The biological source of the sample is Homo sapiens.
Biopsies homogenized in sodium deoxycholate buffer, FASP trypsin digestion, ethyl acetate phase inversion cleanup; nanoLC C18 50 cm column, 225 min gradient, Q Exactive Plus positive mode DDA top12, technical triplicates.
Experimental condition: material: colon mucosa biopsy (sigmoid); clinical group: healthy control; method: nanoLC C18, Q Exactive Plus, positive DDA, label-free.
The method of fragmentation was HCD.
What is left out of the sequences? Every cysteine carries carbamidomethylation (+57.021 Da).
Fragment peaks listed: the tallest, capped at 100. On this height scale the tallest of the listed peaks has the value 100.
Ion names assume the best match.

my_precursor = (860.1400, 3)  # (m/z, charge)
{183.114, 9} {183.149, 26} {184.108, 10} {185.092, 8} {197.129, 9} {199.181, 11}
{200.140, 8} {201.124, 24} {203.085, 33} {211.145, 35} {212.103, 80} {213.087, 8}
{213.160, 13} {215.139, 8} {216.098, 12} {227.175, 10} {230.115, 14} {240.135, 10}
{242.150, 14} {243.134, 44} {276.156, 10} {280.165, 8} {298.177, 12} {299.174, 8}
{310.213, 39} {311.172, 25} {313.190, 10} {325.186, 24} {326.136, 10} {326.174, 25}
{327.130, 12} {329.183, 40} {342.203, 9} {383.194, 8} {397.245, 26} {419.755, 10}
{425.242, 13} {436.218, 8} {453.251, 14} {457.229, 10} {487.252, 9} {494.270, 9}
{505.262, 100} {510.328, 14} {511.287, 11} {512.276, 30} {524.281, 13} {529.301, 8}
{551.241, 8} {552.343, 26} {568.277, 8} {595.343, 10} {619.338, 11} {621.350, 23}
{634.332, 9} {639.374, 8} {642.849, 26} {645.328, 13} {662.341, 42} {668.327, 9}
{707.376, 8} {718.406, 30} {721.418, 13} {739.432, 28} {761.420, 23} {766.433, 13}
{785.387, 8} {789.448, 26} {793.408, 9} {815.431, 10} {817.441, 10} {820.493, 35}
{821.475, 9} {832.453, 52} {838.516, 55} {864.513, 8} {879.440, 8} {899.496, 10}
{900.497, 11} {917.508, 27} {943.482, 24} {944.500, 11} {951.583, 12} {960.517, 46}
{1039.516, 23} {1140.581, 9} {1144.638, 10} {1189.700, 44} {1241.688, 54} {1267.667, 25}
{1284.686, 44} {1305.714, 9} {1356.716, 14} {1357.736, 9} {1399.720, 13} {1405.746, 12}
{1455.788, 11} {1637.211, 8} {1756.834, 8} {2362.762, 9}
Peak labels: y2+ (276.156), y4+ (505.262), y5+ (662.341), y6+ (761.420), y7+ (832.453), y8+ (960.517), y11+ (1284.686), y11++ (642.849), y12+ (1399.720), b2+ (216.098), b3+ (329.183), b5+ (529.301), b7+ (739.432), b8+ (838.516), b9+ (951.583), y4-H2O+ (487.252), y5-NH3+ (645.328), y7-NH3+ (815.431), y8-NH3+ (943.482), y11-NH3+ (1267.667), y11-NH3++ (634.332), b3-H2O+ (311.172), b4-NH3+ (425.242), b5-H2O+ (511.287), b5-NH3+ (512.276), b7-H2O+ (721.418), b8-H2O+ (820.493), b8-NH3+ (821.475), int(LSP-H2O) (280.165), int(LSP) (298.177), int(QAV) (299.174), int(PLV) (310.213), int(IQA) (313.190), int(PNI) (325.186), int(DPN) (327.130), int(VLE) (342.203), int(SPLV) (397.245), int(LEVD) (457.229), int(PNIQA) (524.281), int(PLVLE) (552.343)
Hits:
1) QSLLSPLVLEVDPNIQAVR(cit)TQEK, probability 0.99
Mods: citrullination on R19
Elemental formula: C113H192N30O38
Monoisotopic mass: 2577.4014 Da
Protein match: Keratin, type II cytoskeletal 8 (KRT8, P05787)
Protein's organism: Homo sapiens